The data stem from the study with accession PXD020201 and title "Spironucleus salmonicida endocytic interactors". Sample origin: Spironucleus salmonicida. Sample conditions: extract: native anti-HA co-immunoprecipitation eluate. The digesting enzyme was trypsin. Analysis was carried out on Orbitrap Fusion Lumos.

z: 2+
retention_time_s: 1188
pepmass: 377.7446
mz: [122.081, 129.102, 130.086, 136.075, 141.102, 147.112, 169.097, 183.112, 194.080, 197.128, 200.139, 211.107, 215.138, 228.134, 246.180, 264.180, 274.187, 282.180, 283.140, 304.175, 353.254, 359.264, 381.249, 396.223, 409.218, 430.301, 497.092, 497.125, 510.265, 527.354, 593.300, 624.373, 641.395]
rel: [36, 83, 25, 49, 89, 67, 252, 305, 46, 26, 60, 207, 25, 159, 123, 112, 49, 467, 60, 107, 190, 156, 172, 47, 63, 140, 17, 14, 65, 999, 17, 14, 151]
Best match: LNPALVK (99%)
Modifications: none
Calculated monoisotopic mass: 753.4749 Da
Error: -0.3 ppm
Explained intensity: 77%
Cleavages seen: 6 of 6
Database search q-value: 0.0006
Organism: Spironucleus salmonicida
Order not fixed by the main ion series: none
Explained peaks: 147.11 is y1, 246.18 is y2, 359.26 is y3, 430.30 is y4, 527.35 is y5, 264.18 is y5++, 641.40 is y6, 228.13 is b2, 396.22 is b4, 129.10 is y1-H2O, 130.09 is y1-NH3, 624.37 is y6-NH3, 211.11 is b2-NH3, 200.14 is a2, 141.10 is PA-CO internal, 169.10 is PA internal, 282.18 is PAL internal, 283.14 is NPA internal, 381.25 is PALV internal